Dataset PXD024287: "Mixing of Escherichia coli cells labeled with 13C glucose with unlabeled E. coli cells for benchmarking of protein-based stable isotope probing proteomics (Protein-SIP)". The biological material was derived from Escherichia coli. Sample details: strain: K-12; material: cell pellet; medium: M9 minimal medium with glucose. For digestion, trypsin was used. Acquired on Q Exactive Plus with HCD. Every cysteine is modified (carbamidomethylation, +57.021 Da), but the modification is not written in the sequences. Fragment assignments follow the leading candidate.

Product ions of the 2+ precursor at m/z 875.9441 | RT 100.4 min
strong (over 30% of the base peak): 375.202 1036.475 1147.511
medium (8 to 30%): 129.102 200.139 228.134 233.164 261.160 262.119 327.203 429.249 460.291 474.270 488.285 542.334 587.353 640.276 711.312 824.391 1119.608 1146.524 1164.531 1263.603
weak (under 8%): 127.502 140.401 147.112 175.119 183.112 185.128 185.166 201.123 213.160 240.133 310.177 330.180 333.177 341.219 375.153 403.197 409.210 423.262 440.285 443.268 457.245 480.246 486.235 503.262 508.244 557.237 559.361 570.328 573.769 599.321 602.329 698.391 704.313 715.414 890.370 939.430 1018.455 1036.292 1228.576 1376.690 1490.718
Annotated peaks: 129.102 (y1-H2O), 147.112 (y1), 185.128 (internal IA), 185.166 (internal LV-CO), 200.139 (internal NL-CO), 213.160 (internal LV), 228.134 (internal NL), 233.164 (a2), 261.160 (b2), 262.119 (internal FN), 327.203 (internal NLV), 333.177 (y3), 341.219 (internal LVQ), 375.202 (b3), 460.291 (a4), 474.270 (internal FNLV), 480.246 (y4), 488.285 (b4), 557.237 (internal PDIAC), 559.361 (a5), 570.328 (b5-NH3), 573.769 (y10-H2O++), 587.353 (b5), 640.276 (y5), 698.391 (b6-NH3), 711.312 (y6), 715.414 (b6), 824.391 (y7), 939.430 (y8), 1018.455 (y9-H2O), 1036.475 (y9), 1146.524 (y10-H2O), 1147.511 (y10-NH3), 1164.531 (y10), 1263.603 (y11), 1376.690 (y12), 1490.718 (y13)
Best match: LFNLVQPDIACFGEK
Chance of being right: 0.99
Modifications: only the fixed ones
Matched intensity: 87%
Bond coverage: 12 of 14
Protein: Pantothenate synthetase (panC, Q8X930)
Position in protein: 137-151
Precursor neutral mass: 1749.874 Da
Order not shown by the fragments: L1-F2, G13-E14